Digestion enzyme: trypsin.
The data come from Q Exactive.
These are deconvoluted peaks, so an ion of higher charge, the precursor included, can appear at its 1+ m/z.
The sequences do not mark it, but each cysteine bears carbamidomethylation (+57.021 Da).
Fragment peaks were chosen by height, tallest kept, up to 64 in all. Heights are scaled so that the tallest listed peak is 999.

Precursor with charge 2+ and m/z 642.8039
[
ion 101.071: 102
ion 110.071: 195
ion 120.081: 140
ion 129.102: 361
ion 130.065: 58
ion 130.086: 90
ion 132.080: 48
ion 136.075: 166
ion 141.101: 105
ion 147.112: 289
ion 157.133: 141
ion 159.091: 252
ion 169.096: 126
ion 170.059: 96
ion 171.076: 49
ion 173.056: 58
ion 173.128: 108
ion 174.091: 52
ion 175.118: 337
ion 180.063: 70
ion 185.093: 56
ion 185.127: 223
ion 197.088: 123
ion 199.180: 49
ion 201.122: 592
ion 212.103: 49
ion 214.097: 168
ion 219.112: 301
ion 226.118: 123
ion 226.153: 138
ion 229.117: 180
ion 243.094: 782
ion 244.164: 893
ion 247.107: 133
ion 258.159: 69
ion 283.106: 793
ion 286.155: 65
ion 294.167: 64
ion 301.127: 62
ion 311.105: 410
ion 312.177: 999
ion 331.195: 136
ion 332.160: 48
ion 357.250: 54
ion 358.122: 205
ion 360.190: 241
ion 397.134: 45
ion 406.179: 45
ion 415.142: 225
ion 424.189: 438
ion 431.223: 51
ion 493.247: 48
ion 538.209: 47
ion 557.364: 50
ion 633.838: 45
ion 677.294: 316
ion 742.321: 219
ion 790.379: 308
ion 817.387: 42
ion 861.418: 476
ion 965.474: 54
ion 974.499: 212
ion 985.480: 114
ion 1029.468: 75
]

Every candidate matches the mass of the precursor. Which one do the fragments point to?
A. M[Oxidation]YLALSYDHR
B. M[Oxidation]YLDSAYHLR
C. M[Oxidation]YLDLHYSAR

M[Oxidation]YLALSYDHR, choice A.

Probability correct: 99%
Assignments:
H immonium 110.07
Y immonium 136.08
y1 175.12
b2-CH4SO 247.11
y2-H2O 294.17
b2 311.11
y2 312.18
b3-CH4SO 360.19
b3-H2O 406.18
b3 424.19
y5 677.29
y6 790.38
y7 861.42
y8 974.50